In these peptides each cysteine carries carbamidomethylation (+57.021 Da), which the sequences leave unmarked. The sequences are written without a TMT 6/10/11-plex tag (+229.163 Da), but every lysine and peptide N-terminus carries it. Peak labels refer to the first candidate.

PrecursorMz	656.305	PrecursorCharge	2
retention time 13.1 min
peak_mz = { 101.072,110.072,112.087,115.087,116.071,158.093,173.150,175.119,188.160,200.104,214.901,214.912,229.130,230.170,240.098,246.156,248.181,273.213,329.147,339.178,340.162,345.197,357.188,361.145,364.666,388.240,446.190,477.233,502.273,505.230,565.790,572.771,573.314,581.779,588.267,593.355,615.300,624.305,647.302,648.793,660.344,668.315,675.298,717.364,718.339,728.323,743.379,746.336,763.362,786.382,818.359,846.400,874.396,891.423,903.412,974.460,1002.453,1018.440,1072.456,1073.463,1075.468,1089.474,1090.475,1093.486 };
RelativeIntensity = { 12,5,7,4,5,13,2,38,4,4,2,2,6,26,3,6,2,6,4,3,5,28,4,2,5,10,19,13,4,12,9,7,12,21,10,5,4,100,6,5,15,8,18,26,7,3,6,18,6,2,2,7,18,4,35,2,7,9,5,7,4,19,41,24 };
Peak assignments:
175.119  y1
246.156  y2
502.273  y4
573.314  y5
660.344  y6
345.197  b1
505.230  b2
158.093  y1-NH3
229.130  y2-NH3
357.188  y3-NH3
743.379  y7-CH4SO
903.412  y8-CH4SO
588.267  b3-CH4SO
675.298  b4-CH4SO
746.336  b5-CH4SO
874.396  b6-CH4SO
1002.453  b7-CH4SO
477.233  a2
624.305  parent-CH4SO++
647.302  parent-H2O++
101.072  imm(Q)
112.087  imm(R-NH3)
230.170  tag ion
Call: DCM[+15.9949]SAQQAR (very strong, 99%)
Share of listed intensity explained: 57%
Cleavages seen: 7 of 8
Precursor neutral mass: 1310.595 Da

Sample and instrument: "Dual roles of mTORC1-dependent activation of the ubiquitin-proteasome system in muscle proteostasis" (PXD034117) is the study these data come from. In terms of species, the sample is from Mus musculus. Recorded for this sample: material: skeletal muscle. Peptides were generated by digestion with trypsin. Spectra from Q Exactive HF.